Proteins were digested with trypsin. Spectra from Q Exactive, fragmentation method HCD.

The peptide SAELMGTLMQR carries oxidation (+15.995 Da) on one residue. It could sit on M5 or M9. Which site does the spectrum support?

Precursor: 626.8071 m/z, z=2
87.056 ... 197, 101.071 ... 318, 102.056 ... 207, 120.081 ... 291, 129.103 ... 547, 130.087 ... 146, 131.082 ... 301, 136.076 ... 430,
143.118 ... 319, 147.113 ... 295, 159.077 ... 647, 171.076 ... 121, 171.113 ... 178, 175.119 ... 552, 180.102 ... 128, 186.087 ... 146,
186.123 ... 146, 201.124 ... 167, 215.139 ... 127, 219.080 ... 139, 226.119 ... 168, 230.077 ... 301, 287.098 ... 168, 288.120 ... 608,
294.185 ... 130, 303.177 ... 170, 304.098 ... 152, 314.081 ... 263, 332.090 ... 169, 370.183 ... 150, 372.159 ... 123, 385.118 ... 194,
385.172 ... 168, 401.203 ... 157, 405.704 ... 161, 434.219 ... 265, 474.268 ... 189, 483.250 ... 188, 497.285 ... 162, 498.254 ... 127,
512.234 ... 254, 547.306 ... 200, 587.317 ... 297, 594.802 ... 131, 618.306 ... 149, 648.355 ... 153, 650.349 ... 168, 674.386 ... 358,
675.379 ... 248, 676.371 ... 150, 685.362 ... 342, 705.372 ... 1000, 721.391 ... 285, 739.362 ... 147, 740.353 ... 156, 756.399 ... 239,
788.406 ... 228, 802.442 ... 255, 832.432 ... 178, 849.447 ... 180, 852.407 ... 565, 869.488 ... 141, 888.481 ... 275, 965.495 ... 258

So it is M5: SAELM[Oxidation]GTLMQR. Supporting ion data: y3 at 434.219, y4 at 547.306 and y6 at 705.372. Fit: M5, not M9.

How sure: 0.99
Fragment annotation:
immonium Q	101.071
immonium E	102.056
a2	131.082
b2	159.077
y1	175.119
b3	288.120
y2	303.177
b4	401.203
y3	434.219
y8 2+	483.250
y4	547.306
precursor-CH4SO 2+	594.802
y5	648.355
y6	705.372
y7-CH4SO	788.406
y7	852.407
y8	965.495